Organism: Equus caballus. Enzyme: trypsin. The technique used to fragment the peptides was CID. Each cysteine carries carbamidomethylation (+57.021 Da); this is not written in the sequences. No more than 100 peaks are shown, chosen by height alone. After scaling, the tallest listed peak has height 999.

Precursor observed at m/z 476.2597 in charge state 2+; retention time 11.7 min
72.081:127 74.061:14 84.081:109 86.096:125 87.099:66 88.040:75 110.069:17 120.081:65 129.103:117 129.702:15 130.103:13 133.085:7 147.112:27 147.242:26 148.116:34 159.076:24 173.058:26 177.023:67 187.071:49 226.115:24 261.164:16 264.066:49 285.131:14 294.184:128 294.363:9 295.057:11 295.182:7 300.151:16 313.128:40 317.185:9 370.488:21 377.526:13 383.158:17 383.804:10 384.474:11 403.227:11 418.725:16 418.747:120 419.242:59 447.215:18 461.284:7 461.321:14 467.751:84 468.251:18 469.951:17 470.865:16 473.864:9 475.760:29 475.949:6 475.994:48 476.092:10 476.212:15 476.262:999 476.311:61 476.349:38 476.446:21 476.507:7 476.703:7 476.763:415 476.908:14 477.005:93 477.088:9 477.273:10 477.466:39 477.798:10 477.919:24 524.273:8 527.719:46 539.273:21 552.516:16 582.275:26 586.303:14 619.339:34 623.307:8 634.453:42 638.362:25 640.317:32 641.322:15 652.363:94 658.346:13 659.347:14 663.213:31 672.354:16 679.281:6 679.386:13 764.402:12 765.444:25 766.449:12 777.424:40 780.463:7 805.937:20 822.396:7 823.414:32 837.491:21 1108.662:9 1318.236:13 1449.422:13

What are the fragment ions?
147.11 [y1 +K]; 294.18 [y2 +F]; 524.27 [y4 +TE]; 652.36 [y5 +K]; 765.44 [y6 +L]; 418.75 [y7++ +A]; 187.07 [b2 +DA]; 300.15 [b3 +L]; 658.35 [b6 +KTE]; 129.10 [y1-H2O]; 88.04 [a1]; 159.08 [a2]; 467.75 [parent-NH3++]; 476.26 [parent++]; 74.06 [imm(T)]; 84.08 [imm(K-NH3)]; 86.10 [imm(L/I)]; 120.08 [imm(F)]; 468.25 [parent-NH3++ isotope]; 766.45 [y6 isotope]

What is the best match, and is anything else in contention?
DALKTEFK, probability 99%

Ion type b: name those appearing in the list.
b2, b3 and b6.

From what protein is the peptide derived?
ATP synthase F1 subunit epsilon (A0A9L0RQ79), residues 169 to 176; the same sequence is also encoded elsewhere (other genes: 1).

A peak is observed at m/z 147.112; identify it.
m/z 147.112 = y1; the last residue (K), charge 1+.

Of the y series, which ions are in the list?
y1, y2, y4, y5, y6 and y7.